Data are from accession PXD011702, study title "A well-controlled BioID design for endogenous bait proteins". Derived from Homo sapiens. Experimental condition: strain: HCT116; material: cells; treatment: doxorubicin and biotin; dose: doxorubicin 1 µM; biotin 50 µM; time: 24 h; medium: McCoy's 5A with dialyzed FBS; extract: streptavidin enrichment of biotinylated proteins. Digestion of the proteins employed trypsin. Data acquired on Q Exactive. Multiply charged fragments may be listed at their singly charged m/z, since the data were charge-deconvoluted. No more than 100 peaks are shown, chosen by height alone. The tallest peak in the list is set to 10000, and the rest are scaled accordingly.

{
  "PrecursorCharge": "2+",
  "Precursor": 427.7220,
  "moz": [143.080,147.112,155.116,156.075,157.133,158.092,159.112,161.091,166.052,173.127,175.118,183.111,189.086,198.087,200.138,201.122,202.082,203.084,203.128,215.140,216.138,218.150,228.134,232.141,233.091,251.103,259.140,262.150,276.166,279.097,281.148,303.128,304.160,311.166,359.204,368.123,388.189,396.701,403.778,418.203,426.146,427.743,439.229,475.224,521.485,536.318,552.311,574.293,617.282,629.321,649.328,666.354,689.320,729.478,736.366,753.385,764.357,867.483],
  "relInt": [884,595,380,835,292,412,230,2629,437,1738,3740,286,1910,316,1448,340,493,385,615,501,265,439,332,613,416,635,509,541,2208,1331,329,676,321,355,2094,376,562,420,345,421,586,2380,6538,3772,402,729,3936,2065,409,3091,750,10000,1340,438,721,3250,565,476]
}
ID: TSNIYTR (0.99)
Mods: none
Calculated mass: 853.4294 Da
Precursor mass error: +0.1 ppm
Bond coverage: 6 of 6
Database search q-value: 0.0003
Source protein: Ribonucleoside-diphosphate reductase large subunit (RRM1, P23921)
Protein positions: 621-627
Species: Homo sapiens
Neutral mass: 853.429 Da
Termini: one end was not made by the enzyme
Stretches of unproven order: none
Assigned peaks:
158.092: y(1)-NH3
161.091: a(2)
175.118: y(1)
189.086: b(2)
200.138: internal NI-CO
202.082: internal SN
228.134: internal NI
259.140: y(2)-NH3
276.166: y(2)
303.128: b(3)
439.229: y(3)
552.311: y(4)
649.328: y(5)-NH3
666.354: y(5)
736.366: y(6)-NH3
753.385: y(6)